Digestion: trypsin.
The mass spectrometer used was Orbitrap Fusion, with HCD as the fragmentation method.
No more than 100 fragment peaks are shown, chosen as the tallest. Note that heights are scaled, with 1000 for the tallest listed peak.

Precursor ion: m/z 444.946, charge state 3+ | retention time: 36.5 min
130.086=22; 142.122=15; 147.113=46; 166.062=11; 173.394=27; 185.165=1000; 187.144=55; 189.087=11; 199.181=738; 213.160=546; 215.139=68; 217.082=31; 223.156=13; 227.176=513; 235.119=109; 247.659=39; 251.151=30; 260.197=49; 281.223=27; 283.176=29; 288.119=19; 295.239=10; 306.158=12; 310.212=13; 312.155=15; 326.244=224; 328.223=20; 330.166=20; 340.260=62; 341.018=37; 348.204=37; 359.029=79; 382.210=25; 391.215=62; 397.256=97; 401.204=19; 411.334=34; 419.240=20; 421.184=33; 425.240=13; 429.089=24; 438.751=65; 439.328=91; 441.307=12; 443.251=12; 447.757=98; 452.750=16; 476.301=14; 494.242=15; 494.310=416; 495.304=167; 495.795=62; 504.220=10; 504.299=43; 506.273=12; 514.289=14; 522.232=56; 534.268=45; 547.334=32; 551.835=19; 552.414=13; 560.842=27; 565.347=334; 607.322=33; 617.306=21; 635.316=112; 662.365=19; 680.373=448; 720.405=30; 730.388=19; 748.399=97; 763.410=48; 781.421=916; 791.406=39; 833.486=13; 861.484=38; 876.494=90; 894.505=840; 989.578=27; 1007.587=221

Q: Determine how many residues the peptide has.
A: It has 12 residues.

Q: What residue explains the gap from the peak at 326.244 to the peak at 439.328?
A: Taking the difference yields 113.084, in agreement with leucine or isoleucine (L/I), residue mass 113.084.

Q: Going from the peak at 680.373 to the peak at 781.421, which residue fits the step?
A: The interval measures 101.048 and matches threonine (T), residue mass 101.048.

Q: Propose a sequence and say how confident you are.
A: LVILLTDAPHIK (confidence 0.99)

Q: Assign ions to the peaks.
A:
185.165	a2
781.421	y7
894.505	y8
199.181	int IL-CO
213.160	b2
227.176	int IL
680.373	y6
494.310	y4
565.347	y5
326.244	b3
1007.587	y9
235.119	int PH
447.757	y8++
397.256	y3
439.328	b4
876.494	y8-H2O
215.139	int LT
438.751	y8-H2O++
340.260	int ILL
391.215	y7++
187.144	int LT-CO
260.197	y2
763.410	y7-H2O
147.113	y1
504.299	y9++
247.659	y4++
348.204	int PHI
411.334	a4
421.184	int DAPH
217.082	int TD
251.151	int HI
283.176	y5++
560.842	y10++
989.578	y9-H2O
382.210	y7-H2O++
130.086	y1-NH3
328.223	int LLT
419.240	int APHI
330.166	int LTD
662.365	y6-H2O
288.119	int TDA
401.204	int LTDA
551.835	y10-H2O++
312.155	int LTD-H2O
476.301	y4-H2O
310.212	int LLT-H2O
552.414	b5
223.156	int HI-CO
443.251	int LLTD
306.158	int APH
441.307	int ILLT
189.087	int TD-CO

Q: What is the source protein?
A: Lysine--tRNA ligase (lysS, A0A0D8FV51), residues 456 to 467.

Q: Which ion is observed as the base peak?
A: m/z 185.165 is a2: the first 2 residues (LV), charge 1+, minus CO.

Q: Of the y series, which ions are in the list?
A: y1, y2, y3, y4, y5, y6, y7, y8, y9 and y10.

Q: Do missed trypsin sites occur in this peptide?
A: Missed sites: 0.